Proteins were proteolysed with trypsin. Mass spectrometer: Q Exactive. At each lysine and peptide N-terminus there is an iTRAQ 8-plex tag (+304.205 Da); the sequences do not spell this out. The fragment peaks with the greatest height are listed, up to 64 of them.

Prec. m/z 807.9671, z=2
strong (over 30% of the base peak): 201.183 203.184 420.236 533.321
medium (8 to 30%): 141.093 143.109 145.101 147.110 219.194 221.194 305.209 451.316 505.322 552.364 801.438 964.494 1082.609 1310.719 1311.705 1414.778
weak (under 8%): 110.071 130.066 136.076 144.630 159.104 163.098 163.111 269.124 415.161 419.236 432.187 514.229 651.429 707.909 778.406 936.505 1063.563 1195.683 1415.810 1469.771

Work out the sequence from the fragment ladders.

Converting the precursor at m/z 807.9671 (2+) to neutral mass gives 1613.920 Da.

y series, C-terminal residue first, counted from water plus a proton (19.018):
y1 451.316: +432.298 = K(+304.21)
y2 552.364: +101.048 = T
y3 651.429: +99.065 = V
y 1082.609: +431.180 = an unresolved gap
y 1195.683: +113.074 = L/I
Subtract the last y ion from the whole peptide (MH+): 419.24 = D with the terminal +304.21

The b ladder begins at 1.007 (a proton) and is read from the N-terminus:
b1 420.236: +419.229 = D with the terminal +304.21
b2 533.321: +113.085 = L/I
b 801.438: +268.117 = possibly H + M
b 964.494: +163.056 = Y
b 1063.563: +99.069 = V
Remainder from the last b ion to MH+ minus water: 533.35 = possibly K(+304.21) + T

The steps fix DL[268.117]YVTK, where a mass stands for residues that they leave open. Leu and Ile weigh the same, so both are written L.

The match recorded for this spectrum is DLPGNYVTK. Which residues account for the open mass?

The gap of 268.117 is PGN, calculated 268.117.
The peptide's calculated mass is 1613.924 Da.

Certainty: near certain
Annotated peaks: imm. Y 136.076, int. PGN 269.124, cleaved tag 305.209, b1 420.236, int. PGNY 432.187, y1 451.316, a2 505.322, b2 533.321, y2 552.364, y3 651.429, b5 801.438, a6 936.505, b6 964.494, b7 1063.563, y7 1082.609, y8 1195.683